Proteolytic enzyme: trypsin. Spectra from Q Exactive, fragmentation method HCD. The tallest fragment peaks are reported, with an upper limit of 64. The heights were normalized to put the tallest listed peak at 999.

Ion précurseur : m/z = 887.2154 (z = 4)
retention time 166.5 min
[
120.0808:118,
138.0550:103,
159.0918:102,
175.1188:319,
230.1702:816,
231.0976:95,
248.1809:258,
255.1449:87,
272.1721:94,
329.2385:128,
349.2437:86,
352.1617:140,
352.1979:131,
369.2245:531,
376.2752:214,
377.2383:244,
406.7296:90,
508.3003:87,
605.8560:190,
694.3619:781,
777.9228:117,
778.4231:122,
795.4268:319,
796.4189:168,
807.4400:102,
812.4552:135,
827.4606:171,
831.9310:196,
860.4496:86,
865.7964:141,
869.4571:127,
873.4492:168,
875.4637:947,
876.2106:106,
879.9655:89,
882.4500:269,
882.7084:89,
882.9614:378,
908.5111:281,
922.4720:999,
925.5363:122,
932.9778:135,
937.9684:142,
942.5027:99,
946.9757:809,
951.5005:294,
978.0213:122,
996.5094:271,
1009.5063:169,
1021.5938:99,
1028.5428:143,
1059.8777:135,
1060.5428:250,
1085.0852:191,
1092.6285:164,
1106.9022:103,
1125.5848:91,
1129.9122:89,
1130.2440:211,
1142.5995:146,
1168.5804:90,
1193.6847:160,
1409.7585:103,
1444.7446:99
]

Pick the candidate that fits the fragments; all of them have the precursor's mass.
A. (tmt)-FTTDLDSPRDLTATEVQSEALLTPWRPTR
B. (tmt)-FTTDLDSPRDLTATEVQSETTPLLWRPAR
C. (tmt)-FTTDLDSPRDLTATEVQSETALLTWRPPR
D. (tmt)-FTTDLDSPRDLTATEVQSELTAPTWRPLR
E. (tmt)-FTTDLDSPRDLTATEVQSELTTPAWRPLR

C, that is, (tmt)-FTTDLDSPRDLTATEVQSETALLTWRPPR. Match counts for b and y ions: 25 for A, 23 for B, 29 for C, 24 for D and 23 for E.

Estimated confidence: 99%
Annotation: 120.08 [Imm-F] | 159.09 [Imm-W] | 175.12 [y1] | 230.17 [cleaved tag] | 231.10 [internal-TE] | 255.14 [y2-NH3] | 272.17 [y2] | 349.24 [a1] | 352.20 [y3-NH3] | 369.22 [y3] | 377.24 [b1] | 406.73 [y6++] | 508.30 [y4-NH3] | 605.86 [y10++] | 694.36 [b4] | 777.92 [y13++] | 778.42 [y13++ 13C] | 795.43 [y6-NH3] | 796.42 [b12++] | 807.44 [b5] | 812.46 [y6] | 827.46 [y14++] | 831.93 [b13++] | 873.45 [b14-H2O++] | 875.46 [y23+++] | 882.45 [b14++] | 882.71 [precursor-H2O++++] | 882.96 [precursor-NH3++++] | 908.51 [y7-NH3] | 922.47 [b6] | 925.54 [y7] | 937.97 [b15-H2O++] | 942.50 [y16++] | 946.98 [b15++] | 951.50 [y25+++] | 978.02 [y17++] | 996.51 [b16++] | 1009.51 [b7] | 1021.59 [y8-NH3] | 1028.54 [y18++] | 1059.88 [b26+++] | 1060.54 [b17++] | 1085.09 [y19++] | 1092.63 [y9-NH3] | 1142.60 [y20++] | 1168.58 [b19++] | 1193.68 [y10-NH3] | 1409.76 [y12-NH3]